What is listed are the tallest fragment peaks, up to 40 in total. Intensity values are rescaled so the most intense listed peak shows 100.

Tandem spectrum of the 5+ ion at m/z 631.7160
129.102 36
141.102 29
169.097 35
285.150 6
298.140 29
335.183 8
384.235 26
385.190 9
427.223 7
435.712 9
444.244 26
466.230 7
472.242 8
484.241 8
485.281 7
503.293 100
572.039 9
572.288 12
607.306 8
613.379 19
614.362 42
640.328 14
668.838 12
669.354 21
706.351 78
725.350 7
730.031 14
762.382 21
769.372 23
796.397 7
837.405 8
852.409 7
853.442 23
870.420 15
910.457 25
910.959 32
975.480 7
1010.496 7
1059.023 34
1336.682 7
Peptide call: VKDEPAETPAPAEPEKEPKEEPSPQPAEK
Conf.: 0.90
Mods: none
Monoisotopic mass: 3153.5354 Da
Precursor mass error: +2.6 ppm
Cleavages seen: 13 of 28
Protein: SWI/SNF complex subunit SMARCC2 (LOC113499562, A0A7E5W5W6)
Protein's organism: Trichoplusia ni
Observed mass: 3153.544 Da
Matched peaks: 444.244 y4, 669.354 y6, 335.183 y6(2+), 853.442 y8, 427.223 y8(2+), 1336.682 y12, 668.838 y12(2+), 910.457 y16(2+), 607.306 y16(3+), 1010.496 y18(2+), 1059.023 y19(2+), 706.351 y19(3+), 730.031 y20(3+), 762.382 y21(3+), 472.242 b4, 285.150 b5(2+), 640.328 b6, 769.372 b7, 385.190 b7(2+), 870.420 b8, 435.712 b8(2+), 484.241 b9(2+), 129.102 y1-H2O, 852.409 b8-H2O, 141.102 internal-PA-CO, 169.097 internal-PA, 298.140 internal-EPA, 466.230 internal-PAPAE, 910.959 y16(2+) M+1

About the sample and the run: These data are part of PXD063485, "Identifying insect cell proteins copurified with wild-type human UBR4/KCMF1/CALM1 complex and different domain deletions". The origin of the sample is Trichoplusia ni. Peptides were produced with trypsin as the protease. MS/MS on Orbitrap Exploris 480, fragmentation by HCD.